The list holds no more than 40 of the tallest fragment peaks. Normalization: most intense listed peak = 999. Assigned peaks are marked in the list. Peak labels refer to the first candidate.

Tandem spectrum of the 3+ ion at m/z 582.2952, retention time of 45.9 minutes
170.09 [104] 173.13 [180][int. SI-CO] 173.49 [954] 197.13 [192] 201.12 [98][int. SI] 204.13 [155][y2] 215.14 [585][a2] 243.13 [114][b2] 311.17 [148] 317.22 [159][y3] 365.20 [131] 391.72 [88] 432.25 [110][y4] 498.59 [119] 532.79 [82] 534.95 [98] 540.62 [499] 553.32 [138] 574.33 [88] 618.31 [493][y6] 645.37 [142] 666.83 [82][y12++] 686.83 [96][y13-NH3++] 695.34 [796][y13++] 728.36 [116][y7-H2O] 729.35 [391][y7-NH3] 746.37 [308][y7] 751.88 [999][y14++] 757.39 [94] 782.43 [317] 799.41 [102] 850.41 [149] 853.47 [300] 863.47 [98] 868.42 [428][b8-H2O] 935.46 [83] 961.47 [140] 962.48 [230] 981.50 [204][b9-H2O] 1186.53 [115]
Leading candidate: EILGDRDSIQGEDLGK
Estimated confidence: firm, 99%
Next best: none
PTMs: none | Elemental formula: C72H121N21O29 | Theoretical neutral mass: 1743.8639 Da | Error: -0.1 ppm | Explained intensity: 55% | Bond coverage: 8 of 15 | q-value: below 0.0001 | Precursor neutral mass: 1743.864 Da | Order not fixed by the main ion series: E1-I2, D5-I9, G11-E12, G15-K16

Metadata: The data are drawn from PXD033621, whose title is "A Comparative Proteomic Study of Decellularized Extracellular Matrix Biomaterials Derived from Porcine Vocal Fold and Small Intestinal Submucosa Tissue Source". Biological source: Sus scrofa. Recorded for this sample: material: vocal fold; treatment: native (not decellularized). Proteolysis was carried out with trypsin. The mass spectrometer was Orbitrap Fusion.